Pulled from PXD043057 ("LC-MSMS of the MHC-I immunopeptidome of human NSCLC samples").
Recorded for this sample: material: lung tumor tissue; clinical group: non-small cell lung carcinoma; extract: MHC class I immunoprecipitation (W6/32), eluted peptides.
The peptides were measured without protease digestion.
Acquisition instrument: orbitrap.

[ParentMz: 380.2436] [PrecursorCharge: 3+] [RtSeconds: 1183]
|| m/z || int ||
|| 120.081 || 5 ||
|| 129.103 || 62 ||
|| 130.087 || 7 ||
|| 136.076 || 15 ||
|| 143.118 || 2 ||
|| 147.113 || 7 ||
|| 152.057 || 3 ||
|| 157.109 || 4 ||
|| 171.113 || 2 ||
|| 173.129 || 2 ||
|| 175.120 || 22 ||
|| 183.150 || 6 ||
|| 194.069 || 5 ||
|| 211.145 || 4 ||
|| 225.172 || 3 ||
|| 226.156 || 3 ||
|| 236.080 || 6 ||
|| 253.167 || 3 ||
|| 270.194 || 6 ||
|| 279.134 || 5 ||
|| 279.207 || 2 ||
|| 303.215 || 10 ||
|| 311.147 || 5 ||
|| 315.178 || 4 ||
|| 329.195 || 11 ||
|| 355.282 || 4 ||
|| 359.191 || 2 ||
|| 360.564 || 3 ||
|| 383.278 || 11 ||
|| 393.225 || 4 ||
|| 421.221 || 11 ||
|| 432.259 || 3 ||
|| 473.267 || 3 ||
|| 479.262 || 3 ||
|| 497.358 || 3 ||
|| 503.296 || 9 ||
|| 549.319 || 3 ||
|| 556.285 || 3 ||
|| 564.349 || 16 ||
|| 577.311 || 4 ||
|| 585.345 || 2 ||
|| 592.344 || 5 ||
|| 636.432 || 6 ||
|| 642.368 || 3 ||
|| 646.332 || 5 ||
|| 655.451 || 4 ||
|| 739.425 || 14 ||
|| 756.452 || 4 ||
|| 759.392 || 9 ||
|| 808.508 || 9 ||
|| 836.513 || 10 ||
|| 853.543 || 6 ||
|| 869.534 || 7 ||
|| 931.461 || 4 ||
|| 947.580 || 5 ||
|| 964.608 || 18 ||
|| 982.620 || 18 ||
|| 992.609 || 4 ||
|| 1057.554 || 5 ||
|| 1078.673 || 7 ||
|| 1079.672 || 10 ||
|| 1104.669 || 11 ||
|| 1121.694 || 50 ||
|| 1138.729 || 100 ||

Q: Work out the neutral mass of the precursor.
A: M = (m/z − 1.00728) × 3 = 1137.709 Da.

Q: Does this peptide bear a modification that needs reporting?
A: No.

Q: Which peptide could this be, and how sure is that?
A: RLLPRAEKR
Probability correct: 0.99
Alternative assignments: -

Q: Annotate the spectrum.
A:
ion	m/z
y1	175.120
y2	303.215
y3	432.259
y4	503.296
y6	756.452
y7	869.534
y8	982.620
b2	270.194
b3	383.278
b5	636.432
b7	836.513
b8	964.608
y1-H2O	157.109
y5-NH3	642.368
y6-NH3	739.425
b2-NH3	253.167
b8-NH3	947.580
a3	355.282
prec	1138.729

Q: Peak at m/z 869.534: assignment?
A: It is y7 at m/z 869.534: the last 7 residues (LPRAEKR), charge 1+.

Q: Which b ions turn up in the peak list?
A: b2, b3, b5, b7 and b8.